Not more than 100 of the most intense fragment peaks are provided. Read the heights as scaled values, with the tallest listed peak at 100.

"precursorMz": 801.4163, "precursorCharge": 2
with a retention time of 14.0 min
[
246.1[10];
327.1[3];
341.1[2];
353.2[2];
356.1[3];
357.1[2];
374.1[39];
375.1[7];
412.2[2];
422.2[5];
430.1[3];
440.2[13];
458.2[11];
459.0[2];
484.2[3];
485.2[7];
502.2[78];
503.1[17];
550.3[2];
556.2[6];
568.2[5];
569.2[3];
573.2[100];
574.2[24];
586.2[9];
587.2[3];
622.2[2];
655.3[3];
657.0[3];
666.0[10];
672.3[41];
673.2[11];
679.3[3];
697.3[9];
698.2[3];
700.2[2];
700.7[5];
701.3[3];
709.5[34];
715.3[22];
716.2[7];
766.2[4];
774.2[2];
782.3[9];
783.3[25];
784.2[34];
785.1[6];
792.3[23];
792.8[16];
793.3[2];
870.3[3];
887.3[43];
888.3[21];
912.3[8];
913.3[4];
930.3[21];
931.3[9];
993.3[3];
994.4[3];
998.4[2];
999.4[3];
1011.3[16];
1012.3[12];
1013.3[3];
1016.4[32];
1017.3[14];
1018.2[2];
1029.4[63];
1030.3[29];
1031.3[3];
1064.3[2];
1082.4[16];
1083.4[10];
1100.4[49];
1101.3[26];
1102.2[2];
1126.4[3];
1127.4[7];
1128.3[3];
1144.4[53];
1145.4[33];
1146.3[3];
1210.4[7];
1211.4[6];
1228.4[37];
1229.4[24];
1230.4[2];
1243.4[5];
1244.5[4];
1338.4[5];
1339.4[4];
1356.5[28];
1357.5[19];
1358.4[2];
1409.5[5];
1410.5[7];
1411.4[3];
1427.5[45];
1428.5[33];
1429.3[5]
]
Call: IDEKSLDESKNPAR
Confidence in the match: tentative, 50%
Fragment assignments:
  246.1 y2
  672.3 y6
  1029.4 y9
  573.2 b5
  930.3 b8
  1356.5 b12
  1427.5 b13
  440.2 y4-NH3
  568.2 y5-NH3
  655.3 y6-NH3
  1011.3 y9-H2O
  556.2 b5-NH3
  912.3 b8-H2O
  999.4 b9-H2O
  1127.4 b10-H2O
  1409.5 b13-H2O
  1410.5 b13-NH3
  458.2 a4
  783.3 y7-H2O or b7-H2O
  792.3 precursor-H2O^2
  574.2 b5+i
  673.2 y6+i
  931.3 b8+i
  1012.3 y9-H2O+i
  1030.3 y9+i
  1357.5 b12+i
  1411.4 b13-NH3+i
  1428.5 b13+i

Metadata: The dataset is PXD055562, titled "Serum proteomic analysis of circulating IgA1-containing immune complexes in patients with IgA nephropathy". The sample was prepared from Homo sapiens. The protein sample was treated with trypsin for digestion. The peptides were measured on LTQ Orbitrap Velos. Fragment tolerance: 0.5 m/z.